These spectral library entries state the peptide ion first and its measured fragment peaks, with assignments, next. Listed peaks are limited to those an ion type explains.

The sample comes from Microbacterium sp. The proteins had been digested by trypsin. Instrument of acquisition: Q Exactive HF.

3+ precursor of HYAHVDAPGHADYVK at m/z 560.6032
362.164 [100%] [b6^2]
301.130 [85%] [b2]
273.134 [84%] [a2]
147.113 [76%] [y1]
509.226 [76%] [b4]
886.443 [75%] [y8]
130.086 [63%] [y1-NH3]
372.166 [55%] [b3]
129.103 [53%] [y1-H2O]
209.104 [48%] [internal AH]
789.391 [41%] [y7]
1072.504 [39%] [y10]
794.359 [38%] [b7]
478.205 [37%] [internal PGHAD]
354.156 [36%] [b3-H2O]
443.725 [35%] [y8^2]
255.117 [34%] [b4^2]
723.319 [32%] [b6]
423.198 [31%] [internal AHVD]
136.076 [28%] [imm(Y)]
957.477 [27%] [y9]
595.314 [25%] [y5]
409.245 [24%] [y3]
641.265 [24%] [internal PGHADY]
481.229 [24%] [a4]
397.682 [22%] [b7^2]
246.181 [19%] [y2]
636.281 [18%] [b12^2]
732.366 [18%] [y6]
1171.572 [18%] [y11]
524.274 [16%] [y4]
308.171 [15%] [internal AHV]
352.160 [14%] [internal HVD]
479.240 [14%] [y9^2]
543.251 [13%] [b10^2]
366.687 [8%] [y6^2]
181.108 [8%] [internal AH-CO]
948.428 [8%] [b9]
363.178 [8%] [internal APGH]
608.291 [8%] [b5]
292.140 [7%] [internal PGH]
237.134 [7%] [internal HV]
324.129 [7%] [internal HAD]
350.134 [7%] [internal ADY]
580.297 [6%] [a5]
766.359 [6%] [a7]
690.337 [6%] [y13^2]
209.138 [5%] [internal HV-CO]
Match confidence: near certain

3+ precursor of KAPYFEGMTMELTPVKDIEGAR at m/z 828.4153
984.545 [100%] [y9]
233.128 [55%] [internal PY-CO]
1085.596 [40%] [y10]
261.122 [32%] [internal PY]
788.426 [25%] [y7]
545.306 [25%] [y5]
660.328 [22%] [y6]
1285.564 [17%] [b11]
408.193 [9%] [internal PYF]
303.177 [9%] [y3]
1025.474 [8%] [b9]
492.776 [8%] [y9^2]
182.128 [8%] [b2-H2O]
200.138 [7%] [b2]
1327.721 [7%] [y12]
887.494 [7%] [y8]
1559.818 [7%] [y14]
938.958 [6%] [y17^2]
537.235 [5%] [internal PYFE]
1156.518 [5%] [b10]
197.128 [5%] [internal PV]
Match confidence: near certain